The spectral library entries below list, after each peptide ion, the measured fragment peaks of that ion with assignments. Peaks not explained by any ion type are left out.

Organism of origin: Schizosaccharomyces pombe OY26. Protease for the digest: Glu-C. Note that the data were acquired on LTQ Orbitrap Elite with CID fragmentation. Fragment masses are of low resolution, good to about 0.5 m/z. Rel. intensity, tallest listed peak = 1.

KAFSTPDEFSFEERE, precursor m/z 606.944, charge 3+
1) 304.07 : 0.129 y2+
2) 416.24 : 0.114 b4-H2O+ or y3-NH3+
3) 433.15 : 0.324 y3+
4) 434.11 : 0.102 y3+ M+1
5) 512.27 : 0.230 b9++
6) 517.24 : 0.095 b5-H2O+
7) 535.26 : 0.317 b5+
8) 562.30 : 0.968 y4+
9) 563.26 : 0.206 y4+ M+1
10) 629.36 : 0.102 b11++
11) 691.32 : 0.117 y5-H2O+
12) 693.33 : 0.118 y11++
13) 709.32 : 0.876 y5+
14) 710.33 : 0.307 y5+ M+1
15) 747.38 : 0.211 b7+
16) 758.52 : 0.191 b13++
17) 778.36 : 0.122 y6-H2O+
18) 796.26 : 0.553 y6+
19) 797.35 : 0.119 y6+ M+1
20) 836.59 : 1.000 b14++
21) 876.32 : 0.346 b8+
22) 877.34 : 0.140 b8+ M+1
23) 1023.36 : 0.143 b9+
Probability correct: 99%

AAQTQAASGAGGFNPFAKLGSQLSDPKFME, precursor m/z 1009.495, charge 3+
1) 500.39 : 0.060 b5+
2) 571.22 : 0.045 b6+
3) 651.31 : 0.989 y5+
4) 652.34 : 0.241 y5+ M+1
5) 729.43 : 0.044 b8+
6) 766.41 : 0.047 y6+
7) 786.33 : 0.038 b9+
8) 839.34 : 0.090 b10-H2O+
9) 853.43 : 0.130 y7+
10) 854.37 : 0.039 y7+ M+1
11) 857.44 : 0.075 b10+
12) 895.22 : 0.061 b19++
13) 897.87 : 0.102 y16++
14) 966.46 : 0.095 y8+
15) 1031.00 : 0.042 b22++
16) 1057.40 : 0.256 y19++
17) 1085.99 : 0.822 y20++
18) 1100.45 : 0.050 b13-H2O+
19) 1149.93 : 0.856 y22++
20) 1179.82 : 0.136 b25-H2O++
21) 1189.00 : 0.633 b25++
22) 1192.92 : 0.161 y23++
23) 1232.62 : 0.062 b14+
24) 1233.75 : 0.045 b14+ M+1
25) 1238.63 : 0.146 y11+
26) 1239.61 : 0.077 y11+ M+1
27) 1255.28 : 0.104 y25-H2O++
28) 1264.59 : 1.000 y25++
29) 1301.39 : 0.065 b27++
30) 1328.60 : 0.185 y26++
31) 1351.61 : 0.058 y12+
32) 1352.47 : 0.058 y12+ M+1
33) 1379.13 : 0.380 y27++
34) 1442.83 : 0.046 y28++
35) 1547.89 : 0.038 b17+
Probability correct: 99%

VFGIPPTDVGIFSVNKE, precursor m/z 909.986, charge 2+
1) 304.02 : 0.048 b3+
2) 389.17 : 0.103 a4+
3) 390.17 : 0.034 y3+
4) 417.10 : 0.027 b4+
5) 576.29 : 0.029 y5+
6) 702.12 : 1.000 y13++
7) 723.31 : 0.041 y6+
8) 724.49 : 0.022 y6+ M+1
9) 827.47 : 0.016 b8+
10) 836.45 : 0.014 y7+
11) 992.61 : 0.058 y9+
12) 993.72 : 0.015 y9+ M+1
13) 1243.74 : 0.021 b12+
14) 1402.68 : 0.448 y13+
15) 1403.71 : 0.399 y13+ M+1
Probability correct: 99%

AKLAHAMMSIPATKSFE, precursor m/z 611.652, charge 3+
1) 277.14 : 0.115 y2-H2O+
2) 390.27 : 0.555 y7++
3) 427.83 : 0.045 b8++
4) 462.20 : 0.106 b9-H2O++
5) 471.31 : 0.069 b9++
6) 492.31 : 0.037 y4-H2O+
7) 510.28 : 0.047 y4+
8) 511.31 : 0.018 y4+ M+1
9) 514.00 : 0.228 b15+++
10) 518.96 : 0.261 b10-H2O++
11) 528.02 : 0.850 b10++
12) 576.36 : 0.029 b11++
13) 682.46 : 0.074 y6+
14) 683.65 : 0.020 y6+ M+1
15) 779.48 : 1.000 y7+
16) 780.48 : 0.307 y7+ M+1
17) 817.59 : 0.020 y15++
18) 843.76 : 0.050 b16++
19) 854.49 : 0.033 b8+
20) 1054.65 : 0.200 b10+
21) 1055.72 : 0.106 b10+ M+1
Probability correct: 99%